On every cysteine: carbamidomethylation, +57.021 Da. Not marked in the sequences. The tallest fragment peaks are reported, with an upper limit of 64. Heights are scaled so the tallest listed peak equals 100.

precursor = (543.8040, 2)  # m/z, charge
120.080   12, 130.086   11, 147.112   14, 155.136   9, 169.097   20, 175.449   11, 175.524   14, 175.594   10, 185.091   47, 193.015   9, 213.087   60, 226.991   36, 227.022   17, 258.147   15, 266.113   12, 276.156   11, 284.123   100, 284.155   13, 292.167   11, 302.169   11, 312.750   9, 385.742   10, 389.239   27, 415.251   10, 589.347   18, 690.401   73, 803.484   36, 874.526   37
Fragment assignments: 130.086 -> y1-NH3, 147.112 -> y1, 169.097 -> int. PA, 185.091 -> a2, 213.087 -> b2, 258.147 -> y2-H2O, 266.113 -> b3-H2O, 276.156 -> y2, 284.123 -> b3, 302.169 -> int. ITS, 389.239 -> y3, 415.251 -> int. ITSI, 589.347 -> y5, 690.401 -> y6, 803.484 -> y7, 874.526 -> y8
Suggested sequence: DPAITSILEK [almost certain, 99%]
Chemical formula: C48H83N11O17; Monoisotopic mass: 1085.5968 Da; Mass error: -3.1 ppm; Bond coverage: 7 of 9; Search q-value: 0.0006; Protein match: Carboxypeptidase A4 (CPA4, Q9UI42); Residues: 205-214; Organism: Homo sapiens; Order not shown by the fragments: D1-P2, S6-I7

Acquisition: The sample material stems from Homo sapiens. Experimental condition: material: cell lysate; extract: RNA pulldown eluate (biotinylated pgRNA bait). The protease here was trypsin. Instrument: Orbitrap Exploris 480; fragmentation: HCD.